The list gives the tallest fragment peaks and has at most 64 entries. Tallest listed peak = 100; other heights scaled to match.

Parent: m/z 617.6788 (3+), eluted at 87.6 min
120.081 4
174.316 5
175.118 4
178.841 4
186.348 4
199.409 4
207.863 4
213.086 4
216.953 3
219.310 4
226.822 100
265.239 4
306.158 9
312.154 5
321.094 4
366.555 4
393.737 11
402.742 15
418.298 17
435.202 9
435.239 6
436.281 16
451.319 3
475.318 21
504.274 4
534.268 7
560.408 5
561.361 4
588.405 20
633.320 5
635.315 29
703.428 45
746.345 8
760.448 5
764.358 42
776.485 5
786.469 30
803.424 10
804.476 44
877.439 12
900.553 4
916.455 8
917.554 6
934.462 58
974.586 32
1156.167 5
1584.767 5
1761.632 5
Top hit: (+304.21)-LGLDTLGIETVERM (confident, 99%)
PTMs: a TMTpro tag on the N-terminus | Bond coverage: 12 of 13 | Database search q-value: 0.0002
Ions assigned: 306.158 [y2] | 435.202 [y3] | 534.268 [y4] | 635.315 [y5] | 764.358 [y6] | 877.439 [y7] | 934.462 [y8] | 418.298 [b1] | 475.318 [b2] | 588.405 [b3] | 703.428 [b4] | 804.476 [b5] | 917.554 [b6] | 974.586 [b7] | 746.345 [y6-H2O] | 916.455 [y8-H2O] | 786.469 [b5-H2O] | 560.408 [a3] | 776.485 [a5]

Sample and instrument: The digesting enzyme was trypsin. Instrument of acquisition: Orbitrap Fusion Lumos.